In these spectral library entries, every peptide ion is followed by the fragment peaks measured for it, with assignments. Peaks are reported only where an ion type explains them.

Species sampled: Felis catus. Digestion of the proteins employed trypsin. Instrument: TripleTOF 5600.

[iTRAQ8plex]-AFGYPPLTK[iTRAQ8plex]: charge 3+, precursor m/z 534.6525
136.075; 9646 "immonium Y",
305.208; 9078 "cleaved tag",
376.250; 3390 "b1",
451.315; 9999 "y1",
523.314; 2220 "b2",
552.355; 4377 "y2",
562.331; 1276 "b3-H2O",
580.336; 6001 "b3",
743.412; 2839 "b4",
762.492; 1992 "y4",
859.568; 1260 "y5"
Conf.: near certain

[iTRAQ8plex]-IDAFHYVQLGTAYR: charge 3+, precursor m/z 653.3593
110.071; 6926 "immonium H",
136.075; 4362 "immonium Y",
175.119; 2505 "y1",
418.299; 2217 "b1",
505.322; 1251 "a2",
533.330; 3321 "b2",
567.285; 1369 "y5",
604.366; 9999 "b3",
751.423; 4079 "b4",
808.425; 1468 "y7",
888.489; 1123 "b5",
907.510; 1282 "y8",
1070.561; 1155 "y9"
Conf.: very likely

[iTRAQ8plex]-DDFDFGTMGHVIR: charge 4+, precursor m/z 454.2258
104.053; 557 "immonium M",
110.071; 1941 "immonium H",
158.092; 528 "y1-NH3",
159.076; 531 "int GT",
175.118; 3181 "y1",
177.100; 516 "int FG-CO",
195.087; 2149 "int GH",
205.098; 1148 "int FG",
209.139; 503 "int HV-CO",
235.108; 5707 "int DF-CO",
237.133; 852 "int HV",
263.103; 1647 "int DF",
288.204; 1719 "y2",
294.156; 1826 "int GHV",
305.211; 1175 "cleaved tag",
326.128; 1186 "int MGH",
387.272; 2476 "y3",
420.236; 5218 "b1",
517.262; 473 "b2-H2O",
524.332; 1998 "y4",
535.263; 9999 "b2",
581.352; 6058 "y5",
682.345; 431 "b3",
712.392; 464 "y6",
795.435; 458 "y7-H2O",
797.352; 615 "b4",
813.431; 807 "y7",
852.461; 625 "y8-H2O",
870.458; 2973 "y8"
Conf.: near certain

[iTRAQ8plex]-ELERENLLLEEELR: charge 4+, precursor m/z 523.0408
102.055; 1079 "immonium E",
158.091; 1078 "y1-NH3",
175.119; 3418 "y1",
271.177; 1160 "y2-NH3",
288.203; 3808 "y2",
305.212; 979 "cleaved tag",
417.247; 1456 "y3",
434.261; 2125 "b1",
546.286; 4646 "y4",
657.323; 1800 "y5-H2O",
675.331; 6186 "y5",
676.382; 1038 "b3",
788.409; 4399 "y6",
961.517; 1120 "b5",
1075.564; 9999 "b6",
1160.651; 6991 "a7",
1188.650; 3266 "b7",
1301.743; 1509 "b8"
Conf.: near certain